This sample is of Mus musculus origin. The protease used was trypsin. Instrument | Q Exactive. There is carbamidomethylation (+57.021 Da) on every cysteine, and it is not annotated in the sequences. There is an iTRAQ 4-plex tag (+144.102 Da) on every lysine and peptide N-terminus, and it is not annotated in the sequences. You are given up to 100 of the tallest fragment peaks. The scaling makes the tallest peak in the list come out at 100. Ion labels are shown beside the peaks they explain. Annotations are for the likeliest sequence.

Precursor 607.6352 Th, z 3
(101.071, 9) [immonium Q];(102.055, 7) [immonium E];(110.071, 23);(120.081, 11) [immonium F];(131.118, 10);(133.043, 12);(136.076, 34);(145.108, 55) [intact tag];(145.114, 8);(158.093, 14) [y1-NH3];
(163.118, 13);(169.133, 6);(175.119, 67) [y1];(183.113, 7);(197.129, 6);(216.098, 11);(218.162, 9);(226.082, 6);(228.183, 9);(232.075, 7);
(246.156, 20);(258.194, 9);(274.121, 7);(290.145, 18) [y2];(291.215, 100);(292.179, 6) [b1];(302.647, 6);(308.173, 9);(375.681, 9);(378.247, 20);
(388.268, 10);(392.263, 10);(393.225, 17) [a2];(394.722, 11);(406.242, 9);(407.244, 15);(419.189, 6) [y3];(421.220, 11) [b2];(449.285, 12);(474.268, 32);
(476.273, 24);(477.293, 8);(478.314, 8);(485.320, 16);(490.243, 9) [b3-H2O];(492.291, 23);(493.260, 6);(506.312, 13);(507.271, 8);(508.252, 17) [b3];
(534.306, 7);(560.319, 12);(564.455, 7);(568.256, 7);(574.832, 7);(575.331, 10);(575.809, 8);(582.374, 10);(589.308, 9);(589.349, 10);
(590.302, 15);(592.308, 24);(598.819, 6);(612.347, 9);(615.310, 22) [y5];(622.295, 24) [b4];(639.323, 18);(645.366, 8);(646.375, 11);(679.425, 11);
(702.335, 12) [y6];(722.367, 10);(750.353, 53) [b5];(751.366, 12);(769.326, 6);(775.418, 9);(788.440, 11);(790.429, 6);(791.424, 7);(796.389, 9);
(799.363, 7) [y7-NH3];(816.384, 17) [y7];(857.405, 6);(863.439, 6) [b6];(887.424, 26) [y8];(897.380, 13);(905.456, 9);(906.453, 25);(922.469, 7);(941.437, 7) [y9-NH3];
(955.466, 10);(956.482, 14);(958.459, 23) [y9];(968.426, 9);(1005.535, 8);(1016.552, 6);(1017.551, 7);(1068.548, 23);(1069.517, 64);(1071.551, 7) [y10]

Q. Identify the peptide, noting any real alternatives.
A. FESNQLAANSPVEDR
Est. probability: 0.99

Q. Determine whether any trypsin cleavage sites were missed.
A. Missed cleavages: none.